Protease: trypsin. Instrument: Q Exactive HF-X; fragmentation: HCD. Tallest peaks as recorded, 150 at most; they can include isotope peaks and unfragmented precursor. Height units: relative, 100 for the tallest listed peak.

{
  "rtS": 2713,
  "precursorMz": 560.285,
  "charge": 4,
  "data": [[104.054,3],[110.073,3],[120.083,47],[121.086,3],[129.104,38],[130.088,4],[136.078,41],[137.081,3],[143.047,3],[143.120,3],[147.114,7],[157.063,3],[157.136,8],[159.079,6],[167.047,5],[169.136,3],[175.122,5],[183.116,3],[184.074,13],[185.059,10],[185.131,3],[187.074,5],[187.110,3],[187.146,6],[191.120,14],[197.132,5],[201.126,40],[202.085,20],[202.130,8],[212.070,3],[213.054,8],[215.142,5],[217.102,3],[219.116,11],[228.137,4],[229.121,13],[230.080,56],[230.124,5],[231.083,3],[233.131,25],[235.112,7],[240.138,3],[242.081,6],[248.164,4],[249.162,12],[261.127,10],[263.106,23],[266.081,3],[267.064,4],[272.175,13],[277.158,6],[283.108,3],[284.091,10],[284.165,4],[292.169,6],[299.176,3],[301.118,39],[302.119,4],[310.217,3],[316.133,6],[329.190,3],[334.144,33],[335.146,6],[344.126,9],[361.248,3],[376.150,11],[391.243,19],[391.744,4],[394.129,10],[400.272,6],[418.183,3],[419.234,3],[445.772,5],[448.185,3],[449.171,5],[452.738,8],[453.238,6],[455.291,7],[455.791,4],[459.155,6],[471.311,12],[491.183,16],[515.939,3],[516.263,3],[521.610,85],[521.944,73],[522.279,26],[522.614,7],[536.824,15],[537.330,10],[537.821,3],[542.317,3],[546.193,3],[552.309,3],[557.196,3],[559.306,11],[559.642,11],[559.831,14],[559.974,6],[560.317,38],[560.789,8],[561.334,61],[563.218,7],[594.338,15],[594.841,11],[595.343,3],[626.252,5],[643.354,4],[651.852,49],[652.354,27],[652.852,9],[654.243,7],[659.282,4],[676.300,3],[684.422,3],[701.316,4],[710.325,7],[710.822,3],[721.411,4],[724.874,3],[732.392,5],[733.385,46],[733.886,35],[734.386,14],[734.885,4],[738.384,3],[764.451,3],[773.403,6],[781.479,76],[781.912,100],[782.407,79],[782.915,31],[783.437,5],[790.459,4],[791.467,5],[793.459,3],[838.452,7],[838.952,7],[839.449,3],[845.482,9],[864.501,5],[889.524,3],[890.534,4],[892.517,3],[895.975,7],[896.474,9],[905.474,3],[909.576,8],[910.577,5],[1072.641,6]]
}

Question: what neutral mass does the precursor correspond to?
Using (m/z − 1.00728) × 4, the mass is 2237.111 Da.

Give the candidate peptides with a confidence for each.
NDAFDLPYDDYKPNVAKPR, probability 99%

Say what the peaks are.
mz,ion
120.083,imm F
121.086,imm F isotope
136.078,imm Y
137.081,imm Y isotope
159.079,internal DA-CO
175.122,y1
187.074,internal DA
191.120,internal AF-CO
201.126,internal DL-CO
202.085,a2
202.130,internal DL-CO isotope
212.070,b2-H2O
213.054,b2-NH3
219.116,internal AF
229.121,internal DL
230.080,b2
230.124,internal DL isotope
231.083,b2 isotope
233.131,internal PY-CO
235.112,internal FD-CO
261.127,internal PY
263.106,internal FD
272.175,y2
283.108,b3-H2O
284.091,b3-NH3
292.169,internal YK
301.118,b3
302.119,b3 isotope
334.144,internal DAF
335.146,internal DAF isotope
391.243,y7++
391.744,y7++ isotope
394.129,internal YDD
400.272,y3
448.185,b4
449.171,internal DAFD
455.291,y8++
455.791,y8++ isotope
471.311,y4
491.183,internal PYDD
521.610,y13+++
521.944,y13+++ isotope
522.279,y13+++ 2nd isotope
522.614,y13+++ 3rd isotope
536.824,y9++
537.330,y9++ isotope
546.193,b5-NH3
557.196,internal YDDY
563.218,b5
594.338,y10++
594.841,y10++ isotope
595.343,y10++ 2nd isotope
651.852,y11++
652.354,y11++ isotope
652.852,y11++ 2nd isotope
659.282,b6-NH3
676.300,b6
684.422,y6
724.874,y12-NH3++
733.385,y12++
733.886,y12++ isotope
734.386,y12++ 2nd isotope
734.885,y12++ 3rd isotope
764.451,y7-NH3
773.403,y13-NH3++
781.479,y7
781.912,y13++
782.407,y13++ isotope
782.915,y13++ 2nd isotope
838.452,y14++
838.952,y14++ isotope
839.449,y14++ 2nd isotope
895.975,y15++
896.474,y15++ isotope
909.576,y8
910.577,y8 isotope
1072.641,y9

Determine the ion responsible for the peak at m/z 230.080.
m/z 230.080 = b2; the first 2 residues (ND), charge 1+.

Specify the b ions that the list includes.
b2, b3, b4, b5 and b6.

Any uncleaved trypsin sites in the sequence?
None were missed.

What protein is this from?
HD domain-containing protein (KII88_07120, A0AB35G0I7, Leuconostoc gelidum), residues 360 to 378; number of other genes with the same peptide: 1.